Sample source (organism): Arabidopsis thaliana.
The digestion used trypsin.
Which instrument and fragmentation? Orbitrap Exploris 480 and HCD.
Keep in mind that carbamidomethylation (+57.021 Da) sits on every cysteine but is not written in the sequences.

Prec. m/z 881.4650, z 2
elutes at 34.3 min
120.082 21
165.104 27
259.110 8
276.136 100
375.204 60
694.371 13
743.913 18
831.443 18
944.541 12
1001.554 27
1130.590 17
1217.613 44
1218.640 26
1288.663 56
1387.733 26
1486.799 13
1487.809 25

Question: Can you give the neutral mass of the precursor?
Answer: Mass (neutral) 1760.915 Da, computed as (m/z − 1.00728) × 2.

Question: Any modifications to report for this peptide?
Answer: The answer is no.

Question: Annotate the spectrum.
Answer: 831.44 (y7) | 944.54 (y8 +I) | 1001.55 (y9 +G) | 1130.59 (y10 +E) | 1217.61 (y11 +S) | 1288.66 (y12 +A) | 1387.73 (y13 +V) | 694.37 (y13++) | 1486.80 (y14 +V) | 743.91 (y14++) | 276.14 (b2 +FQ) | 375.20 (b3 +V) | 259.11 (b2-NH3) | 120.08 (imm. F)

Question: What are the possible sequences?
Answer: FQVVASEGINNTKQAR (confidence 0.99)

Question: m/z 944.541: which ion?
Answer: m/z 944.541 = y8; the last 8 residues (INNTKQAR), charge 1+.

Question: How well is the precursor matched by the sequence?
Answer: Expected m/z 881.4657; deviation -0.9 ppm.